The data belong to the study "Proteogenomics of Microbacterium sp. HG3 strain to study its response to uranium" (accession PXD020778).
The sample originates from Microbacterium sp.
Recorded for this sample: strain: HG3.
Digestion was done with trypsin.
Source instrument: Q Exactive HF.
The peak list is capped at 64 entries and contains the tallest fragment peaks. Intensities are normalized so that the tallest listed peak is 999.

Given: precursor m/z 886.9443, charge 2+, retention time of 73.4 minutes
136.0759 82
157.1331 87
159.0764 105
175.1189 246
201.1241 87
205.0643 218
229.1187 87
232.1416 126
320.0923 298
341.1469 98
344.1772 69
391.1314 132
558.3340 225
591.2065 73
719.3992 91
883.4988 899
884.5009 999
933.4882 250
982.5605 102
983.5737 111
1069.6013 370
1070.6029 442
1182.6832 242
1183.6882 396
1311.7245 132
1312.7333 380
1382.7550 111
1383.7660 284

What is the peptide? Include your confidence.
M(+15.99)GDAAELSVPLDVQVGR
How sure: very strong, 99%
Also possible: n/a

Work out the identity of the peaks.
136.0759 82 n/a
157.1331 87 n/a
159.0764 105 n/a
175.1189 246 y1
201.1241 87 int. LS
205.0643 218 b2
229.1187 87 int. LD
232.1416 126 y2
320.0923 298 b3
341.1469 98 n/a
344.1772 69 n/a
391.1314 132 b4
558.3340 225 y5
591.2065 73 b6
719.3992 91 n/a
883.4988 899 y8
884.5009 999 y8 iso1
933.4882 250 n/a
982.5605 102 y9
983.5737 111 n/a
1069.6013 370 y10
1070.6029 442 y10 iso1
1182.6832 242 y11
1183.6882 396 n/a
1311.7245 132 y12
1312.7333 380 n/a
1382.7550 111 y13
1383.7660 284 n/a

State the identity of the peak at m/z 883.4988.
The signal at m/z 883.4988 is annotated y8: the last 8 residues (PLDVQVGR), charge 1+.

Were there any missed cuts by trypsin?
Missed sites: 0.

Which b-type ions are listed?
b2, b3, b4 and b6.